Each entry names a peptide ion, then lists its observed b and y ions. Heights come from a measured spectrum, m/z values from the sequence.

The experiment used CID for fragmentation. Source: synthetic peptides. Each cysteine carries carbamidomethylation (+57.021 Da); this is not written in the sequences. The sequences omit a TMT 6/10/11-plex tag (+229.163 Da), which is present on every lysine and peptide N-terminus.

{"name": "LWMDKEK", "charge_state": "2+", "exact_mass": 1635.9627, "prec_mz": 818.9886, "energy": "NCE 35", "peakList": [[343.254, 22, "b1"], [376.276, 27, "y1"], [489.305, 5, "y4²⁺"], [505.318, 5, "y2"], [529.334, 14, "b2"], [554.825, 2, "y5²⁺"], [566.833, 2, "b5²⁺"], [631.354, 18, "b6²⁺"], [647.865, 36, "y6²⁺"], [660.374, 12, "b3"], [775.401, 100, "b4"], [862.576, 88, "y3"], [977.603, 17, "y4"], [1108.644, 19, "y5"], [1132.659, 7, "b5"], [1261.702, 24, "b6"], [1294.723, 38, "y6"]]}

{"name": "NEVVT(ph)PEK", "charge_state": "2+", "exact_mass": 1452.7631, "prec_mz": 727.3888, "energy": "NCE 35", "peakList": [[344.213, 3, "b1"], [376.276, 15, "y1"], [473.256, 12, "b2"], [505.318, 1, "y2"], [572.324, 12, "b3"], [602.371, 100, "y3"], [671.393, 14, "b4"], [783.385, 1, "y4"], [882.453, 3, "y5"], [981.522, 4, "y6"], [1078.502, 5, "b7"]]}

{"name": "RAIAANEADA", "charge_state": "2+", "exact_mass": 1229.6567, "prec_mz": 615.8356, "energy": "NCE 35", "peakList": [[386.271, 2, "b1"], [413.758, 5, "b6²⁺"], [478.280, 22, "b7²⁺"], [513.798, 19, "b8²⁺"], [570.393, 7, "b3"], [571.312, 100, "b9²⁺"], [590.242, 2, "y6"], [641.430, 2, "b4"], [712.467, 2, "b5"], [826.510, 2, "b6"], [955.552, 2, "b7"], [1026.589, 2, "b8"]]}

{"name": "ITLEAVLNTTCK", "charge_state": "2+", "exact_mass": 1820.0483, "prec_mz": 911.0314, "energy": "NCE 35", "peakList": [[343.254, 22, "b1"], [376.276, 15, "y1"], [444.302, 24, "b2"], [536.306, 19, "y2"], [557.386, 22, "b3"], [637.354, 25, "y3"], [686.429, 72, "b4"], [738.402, 34, "y4"], [739.908, 11, "y11²⁺"], [757.466, 90, "b5"], [852.445, 77, "y5"], [856.534, 100, "b6"], [965.529, 88, "y6"], [969.618, 52, "b7"], [1064.597, 50, "y7"], [1083.661, 22, "b8"], [1135.634, 59, "y8"], [1184.709, 7, "b9"], [1264.677, 31, "y9"], [1285.756, 3, "b10"], [1377.761, 17, "y10"], [1445.787, 3, "b11"], [1478.809, 40, "y11"]]}

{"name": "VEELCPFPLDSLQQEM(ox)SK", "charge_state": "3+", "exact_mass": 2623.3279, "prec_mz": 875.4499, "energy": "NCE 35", "peakList": [[329.239, 9, "b1"], [370.197, 1, "y4²⁺"], [376.276, 28, "y1"], [434.226, 7, "y5²⁺"], [458.281, 5, "b2"], [463.308, 31, "y2"], [498.255, 14, "y6²⁺"], [554.797, 10, "y7²⁺"], [587.324, 10, "b3"], [598.313, 10, "y8²⁺"], [610.343, 31, "y3"], [655.827, 10, "y9²⁺"], [700.408, 40, "b4"], [712.369, 2, "y10²⁺"], [739.386, 52, "y4"], [760.895, 70, "y11²⁺"], [834.429, 6, "y12²⁺"], [860.439, 73, "b5"], [867.444, 22, "y5"], [882.956, 2, "y13²⁺"], [957.491, 2, "b6"], [962.971, 22, "y14²⁺"], [995.503, 39, "y6"], [1019.513, 2, "y15²⁺"], [1104.560, 100, "b7"], [1108.587, 6, "y7"], [1148.556, 2, "y17²⁺"], [1195.619, 10, "y8"], [1201.612, 2, "b8"], [1310.646, 7, "y9"], [1314.697, 14, "b9"], [1429.724, 9, "b10"], [1516.755, 3, "b11"], [1520.783, 8, "y11"], [1629.840, 14, "b12"], [1757.898, 10, "b13"], [1885.957, 3, "b14"]]}

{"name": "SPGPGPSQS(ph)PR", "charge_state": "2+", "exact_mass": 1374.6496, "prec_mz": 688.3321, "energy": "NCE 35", "peakList": [[272.172, 100, "y2"], [317.202, 50, "b1"], [327.634, 1, "y5²⁺"], [376.160, 15, "y6²⁺"], [404.671, 3, "y7²⁺"], [414.255, 8, "b2"], [439.170, 4, "y3"], [453.197, 5, "y8²⁺"], [471.276, 17, "b3"], [481.708, 16, "y9²⁺"], [530.235, 17, "y10²⁺"], [567.229, 5, "y4"], [568.329, 6, "b4"], [625.351, 31, "b5"], [654.261, 7, "y5"], [722.403, 2, "b6"], [751.313, 7, "y6"], [808.335, 7, "y7"], [809.435, 10, "b7"], [905.388, 11, "y8"], [937.494, 10, "b8"], [962.409, 26, "y9"], [1059.462, 41, "y10"], [1104.492, 7, "b9"], [1201.545, 5, "b10"]]}

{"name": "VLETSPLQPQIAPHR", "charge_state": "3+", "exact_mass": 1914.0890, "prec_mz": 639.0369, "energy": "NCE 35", "peakList": [[361.209, 1, "y6²⁺"], [409.231, 62, "y3"], [442.323, 2, "b2"], [473.764, 3, "y8²⁺"], [480.268, 20, "y4"], [571.365, 6, "b3"], [578.833, 21, "y10²⁺"], [593.352, 16, "y5"], [622.349, 5, "y11²⁺"], [672.413, 7, "b4"], [721.410, 4, "y6"], [759.445, 61, "b5"], [818.463, 100, "y7"], [870.996, 4, "b14²⁺"], [946.522, 7, "y8"], [969.582, 12, "b7"], [1059.606, 1, "y9"], [1097.640, 37, "b8"]]}

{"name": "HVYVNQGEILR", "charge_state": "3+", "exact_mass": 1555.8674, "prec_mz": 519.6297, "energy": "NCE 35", "peakList": [[175.119, 37, "y1"], [233.652, 3, "b2²⁺"], [288.203, 33, "y2"], [294.179, 1, "y5²⁺"], [315.184, 69, "b3²⁺"], [358.208, 15, "y6²⁺"], [364.718, 57, "b4²⁺"], [367.229, 24, "b1"], [401.287, 42, "y3"], [415.230, 31, "y7²⁺"], [421.740, 76, "b5²⁺"], [464.764, 34, "y8²⁺"], [466.298, 57, "b2"], [485.769, 58, "b6²⁺"], [530.330, 24, "y4"], [546.296, 6, "y9²⁺"], [578.801, 27, "b8²⁺"], [587.351, 100, "y5"], [595.830, 7, "y10²⁺"], [629.361, 57, "b3"], [635.343, 25, "b9²⁺"], [691.885, 25, "b10²⁺"], [715.410, 42, "y6"], [728.429, 37, "b4"], [829.453, 34, "y7"], [842.472, 7, "b5"], [928.521, 9, "y8"]]}